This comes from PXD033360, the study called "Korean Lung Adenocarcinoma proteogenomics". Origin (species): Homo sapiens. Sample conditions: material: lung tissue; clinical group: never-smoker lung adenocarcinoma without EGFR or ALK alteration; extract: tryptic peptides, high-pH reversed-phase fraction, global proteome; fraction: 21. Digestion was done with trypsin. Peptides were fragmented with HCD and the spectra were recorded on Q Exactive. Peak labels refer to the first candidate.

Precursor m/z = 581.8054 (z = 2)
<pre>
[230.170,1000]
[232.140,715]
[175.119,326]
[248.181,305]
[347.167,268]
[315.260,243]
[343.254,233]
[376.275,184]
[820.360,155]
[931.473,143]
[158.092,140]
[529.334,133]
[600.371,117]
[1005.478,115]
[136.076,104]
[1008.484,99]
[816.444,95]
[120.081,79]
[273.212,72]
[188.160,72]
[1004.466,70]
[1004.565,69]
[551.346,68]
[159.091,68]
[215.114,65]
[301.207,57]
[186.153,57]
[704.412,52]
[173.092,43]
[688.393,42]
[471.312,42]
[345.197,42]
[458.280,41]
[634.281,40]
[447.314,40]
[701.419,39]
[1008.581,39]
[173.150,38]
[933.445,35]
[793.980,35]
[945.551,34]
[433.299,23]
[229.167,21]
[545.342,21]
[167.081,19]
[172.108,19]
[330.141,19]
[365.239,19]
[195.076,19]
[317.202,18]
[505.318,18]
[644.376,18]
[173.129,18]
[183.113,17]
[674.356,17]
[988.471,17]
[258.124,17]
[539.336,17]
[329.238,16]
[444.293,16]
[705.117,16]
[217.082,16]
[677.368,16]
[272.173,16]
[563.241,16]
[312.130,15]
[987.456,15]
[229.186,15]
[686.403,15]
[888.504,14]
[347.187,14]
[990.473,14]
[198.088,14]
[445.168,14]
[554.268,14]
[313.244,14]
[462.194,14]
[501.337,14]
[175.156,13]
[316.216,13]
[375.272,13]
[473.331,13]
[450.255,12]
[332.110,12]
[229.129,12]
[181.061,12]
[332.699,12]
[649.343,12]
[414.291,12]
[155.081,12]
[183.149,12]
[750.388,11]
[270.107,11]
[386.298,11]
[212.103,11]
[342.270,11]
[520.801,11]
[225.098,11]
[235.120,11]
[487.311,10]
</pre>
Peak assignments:
175.12,y1 +R
232.14,y2 +G
347.17,y3 +D
462.19,y4 +D
563.24,y5 +T
634.28,y6 +A
820.36,y7 +W
343.25,b1 +[TMT6plex]-I
529.33,b2 +W
600.37,b3 +A
701.42,b4 +T
816.44,b5 +D
931.47,b6 +D
158.09,y1-NH3
215.11,y2-NH3
330.14,y3-NH3
445.17,y4-NH3
315.26,a1
501.34,a2
155.08,int(AT-H2O)
173.09,int(AT)
217.08,int(TD)
258.12,int(WA)
332.11,int(TDD)
159.09,imm W
230.17,intact tag
What it could be: {"[TMT6plex]-IWATDDGR": "99%"}
PTMs: a TMT 6/10/11-plex tag on the N-terminus; Chemical formula: C48[13C]4H80N13[15N]O16; Calculated mass: 1161.5981 Da; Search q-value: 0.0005; Neutral mass: 1161.596 Da; Stretches of unproven order: none